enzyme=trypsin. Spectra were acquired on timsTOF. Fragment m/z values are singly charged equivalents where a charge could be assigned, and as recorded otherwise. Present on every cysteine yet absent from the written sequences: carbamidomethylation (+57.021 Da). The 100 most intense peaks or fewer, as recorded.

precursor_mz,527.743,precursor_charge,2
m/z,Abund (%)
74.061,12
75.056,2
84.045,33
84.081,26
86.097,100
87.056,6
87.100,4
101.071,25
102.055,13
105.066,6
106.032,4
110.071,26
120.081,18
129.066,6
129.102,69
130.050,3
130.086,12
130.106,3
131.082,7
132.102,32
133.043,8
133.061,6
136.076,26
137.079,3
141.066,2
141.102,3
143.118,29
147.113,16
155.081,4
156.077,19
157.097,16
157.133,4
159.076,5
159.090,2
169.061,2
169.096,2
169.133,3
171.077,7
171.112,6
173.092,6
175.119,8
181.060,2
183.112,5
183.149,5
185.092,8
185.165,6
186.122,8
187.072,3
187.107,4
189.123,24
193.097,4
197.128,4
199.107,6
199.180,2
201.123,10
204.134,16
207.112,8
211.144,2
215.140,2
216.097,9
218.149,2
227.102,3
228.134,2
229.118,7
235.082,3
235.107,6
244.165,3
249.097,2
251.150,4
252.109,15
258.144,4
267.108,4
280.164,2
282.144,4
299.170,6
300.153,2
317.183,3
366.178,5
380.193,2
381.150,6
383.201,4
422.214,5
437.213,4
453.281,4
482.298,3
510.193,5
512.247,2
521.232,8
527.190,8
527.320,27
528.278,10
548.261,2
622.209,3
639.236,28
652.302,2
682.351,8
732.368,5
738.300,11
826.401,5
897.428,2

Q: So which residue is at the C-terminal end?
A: The residue is leucine or isoleucine (L/I).

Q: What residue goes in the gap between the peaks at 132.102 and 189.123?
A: Subtraction gives 57.021, which matches the residue mass of glycine (G) (57.021).

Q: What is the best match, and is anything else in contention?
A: NHEEEVQGL
Assignment confidence: 99%

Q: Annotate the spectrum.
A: 132.102 [y1 +L]; 189.123 [y2 +G]; 317.183 [y3 +Q]; 252.109 [b2 +NH]; 381.150 [b3 +E]; 510.193 [b4 +E]; 639.236 [b5 +E]; 738.300 [b6 +V]; 171.112 [y2-H2O]; 299.170 [y3-H2O]; 300.153 [y3-NH3]; 235.082 [b2-NH3]; 622.209 [b5-NH3]; 87.056 [a1]; 84.045 [Imm-E-H2O]; 86.097 [Imm-L/I]; 101.071 [Imm-Q]; 102.055 [Imm-E]; 110.071 [Imm-H]; 87.100 [Imm-L/I 13C]

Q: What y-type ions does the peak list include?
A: y1, y2 and y3.

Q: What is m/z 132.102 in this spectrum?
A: The peak at m/z 132.102 comes from y1, that is, the last residue (L), charge 1+.